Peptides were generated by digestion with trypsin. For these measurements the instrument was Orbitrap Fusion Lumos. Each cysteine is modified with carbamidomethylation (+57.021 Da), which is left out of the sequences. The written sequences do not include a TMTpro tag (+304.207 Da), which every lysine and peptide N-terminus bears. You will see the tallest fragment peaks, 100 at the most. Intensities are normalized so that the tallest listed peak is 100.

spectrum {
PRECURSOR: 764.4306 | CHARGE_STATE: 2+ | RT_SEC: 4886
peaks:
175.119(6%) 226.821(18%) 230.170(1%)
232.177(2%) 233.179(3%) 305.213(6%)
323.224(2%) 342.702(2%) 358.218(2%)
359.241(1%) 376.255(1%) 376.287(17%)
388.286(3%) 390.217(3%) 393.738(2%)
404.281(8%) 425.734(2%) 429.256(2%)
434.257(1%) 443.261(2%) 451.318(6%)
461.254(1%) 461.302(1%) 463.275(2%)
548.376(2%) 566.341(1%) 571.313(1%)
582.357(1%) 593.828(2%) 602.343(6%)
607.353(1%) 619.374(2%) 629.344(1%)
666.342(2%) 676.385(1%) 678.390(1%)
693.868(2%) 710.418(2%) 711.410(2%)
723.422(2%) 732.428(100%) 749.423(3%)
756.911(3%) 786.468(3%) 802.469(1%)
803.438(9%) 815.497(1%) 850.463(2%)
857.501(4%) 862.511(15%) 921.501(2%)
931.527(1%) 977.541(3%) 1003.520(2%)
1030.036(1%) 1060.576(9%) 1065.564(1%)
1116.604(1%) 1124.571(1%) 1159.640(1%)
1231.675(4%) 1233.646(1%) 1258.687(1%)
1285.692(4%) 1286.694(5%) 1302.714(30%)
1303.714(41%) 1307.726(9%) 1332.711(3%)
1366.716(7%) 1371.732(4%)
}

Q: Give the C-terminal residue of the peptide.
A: R (arginine).

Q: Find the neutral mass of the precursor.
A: Applying (m/z − 1.00728) × 2 yields 1526.847 Da.

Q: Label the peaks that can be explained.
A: 175.119 = y1 | 359.241 = y3 | 607.353 = y5 | 678.390 = y6 | 749.423 = y7 | 862.511 = y8 | 977.541 = y9 | 1124.571 = y10 | 404.281 = b1 | 666.342 = b3 | 850.463 = b5 | 921.501 = b6 | 443.261 = y4-NH3 | 1060.576 = y10-CH4SO | 602.343 = b3-CH4SO | 786.468 = b5-CH4SO | 857.501 = b6-CH4SO | 376.287 = a1 | 732.428 = precursor-CH4SO++ | 305.213 = whole tag

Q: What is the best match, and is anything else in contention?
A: VM[+15.9949]DLAAFTLAR
Probability correct: 99%

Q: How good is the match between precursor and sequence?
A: By calculation the m/z is 764.4298, which means an error of +1.0 ppm.

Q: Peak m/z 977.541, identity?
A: The annotation at m/z 977.541 is y9, which stands for the last 9 residues (DLAAFTLAR), charge 1+.

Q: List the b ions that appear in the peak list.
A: b1, b3, b5 and b6.

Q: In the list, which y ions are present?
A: y1, y3, y5, y6, y7, y8, y9 and y10.